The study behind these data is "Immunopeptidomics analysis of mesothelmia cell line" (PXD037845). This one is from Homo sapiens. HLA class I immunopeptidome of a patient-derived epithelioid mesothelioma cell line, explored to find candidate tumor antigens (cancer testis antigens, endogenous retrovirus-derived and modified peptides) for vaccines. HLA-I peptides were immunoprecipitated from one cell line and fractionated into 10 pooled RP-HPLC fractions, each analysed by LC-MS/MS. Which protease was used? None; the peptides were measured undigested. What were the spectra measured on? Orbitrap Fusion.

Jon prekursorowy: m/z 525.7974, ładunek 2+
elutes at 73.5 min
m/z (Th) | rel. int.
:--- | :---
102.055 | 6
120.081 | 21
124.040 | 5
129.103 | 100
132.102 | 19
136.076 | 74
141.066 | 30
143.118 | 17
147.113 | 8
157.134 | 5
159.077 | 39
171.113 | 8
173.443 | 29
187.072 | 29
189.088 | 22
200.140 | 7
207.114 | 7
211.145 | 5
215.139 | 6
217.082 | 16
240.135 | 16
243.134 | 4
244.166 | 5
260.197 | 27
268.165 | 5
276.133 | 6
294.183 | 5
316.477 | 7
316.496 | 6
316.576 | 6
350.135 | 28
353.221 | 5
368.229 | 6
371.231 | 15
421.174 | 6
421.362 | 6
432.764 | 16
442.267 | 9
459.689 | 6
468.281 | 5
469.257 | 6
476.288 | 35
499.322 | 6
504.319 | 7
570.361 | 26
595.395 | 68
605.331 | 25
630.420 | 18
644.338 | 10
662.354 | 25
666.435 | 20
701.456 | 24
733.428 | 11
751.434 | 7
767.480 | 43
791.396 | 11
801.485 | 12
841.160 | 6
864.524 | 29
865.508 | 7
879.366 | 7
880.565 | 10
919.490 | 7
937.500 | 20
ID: GEYAKLEKI (firm, 99%)
Modifications: none
Molecular formula: C48H79N11O15
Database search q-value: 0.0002
Protein match: Citron Rho-interacting kinase (CIT, O14578)
Position in protein: 622-630
Taxon: Homo sapiens
Precursor neutral mass: 1049.580 Da
Fragment ions: [(132.102, "y1"), (260.197, "y2"), (630.420, "y5"), (701.456, "y6"), (864.524, "y7"), (432.764, "y7(2+)"), (187.072, "b2"), (350.135, "b3"), (421.174, "b4"), (662.354, "b6"), (791.396, "b7"), (919.490, "b8"), (371.231, "y3-H2O"), (644.338, "b6-H2O"), (159.077, "a2"), (442.267, "internal-AKLE"), (476.288, "internal-YAKL"), (499.322, "internal-KLEK"), (102.055, "immonium E"), (136.076, "immonium Y")]